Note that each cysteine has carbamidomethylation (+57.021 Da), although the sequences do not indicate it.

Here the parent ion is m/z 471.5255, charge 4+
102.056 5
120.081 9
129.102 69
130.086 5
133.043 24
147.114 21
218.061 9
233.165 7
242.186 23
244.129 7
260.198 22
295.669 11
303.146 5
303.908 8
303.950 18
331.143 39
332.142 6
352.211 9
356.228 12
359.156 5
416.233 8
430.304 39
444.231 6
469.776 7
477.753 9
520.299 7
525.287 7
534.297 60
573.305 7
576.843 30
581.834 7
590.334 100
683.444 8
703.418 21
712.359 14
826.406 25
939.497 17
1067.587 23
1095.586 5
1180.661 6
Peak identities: 590.334 (y5); 129.102 (y1-18); 534.297 (b9^2); 331.143 (internal-ICG); 430.304 (y4); 133.043 (imm. C(cam)); 242.186 (b2); 1067.587 (b9); 260.198 (y2); 147.114 (y1); 703.418 (y6); 712.359 (internal-PTRVEE); 356.228 (b3); 295.669 (y5^2); 352.211 (y6^2); 218.061 (internal-CG); 469.776 (b8^2); 581.834 (b10-18^2); 525.287 (b9-18^2); 573.305 (y5-17); 1180.661 (b10); 444.231 (internal-IICG); 102.056 (imm. E); 130.086 (y1-17)
Possible sequences:
1. IKNPTRVEEIICGLIK	very strong, 99%
Bond coverage: 9 of 15; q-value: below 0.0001; Observed mass: 1882.073 Da

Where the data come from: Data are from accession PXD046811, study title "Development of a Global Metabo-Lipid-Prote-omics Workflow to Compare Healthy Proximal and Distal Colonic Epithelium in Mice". The sample was taken from Mus musculus. Conditions of this sample: genotype: wild type; health: healthy. Digestion of the proteins employed trypsin. Fragment spectra were generated by HCD and measured on Q Exactive HF-X.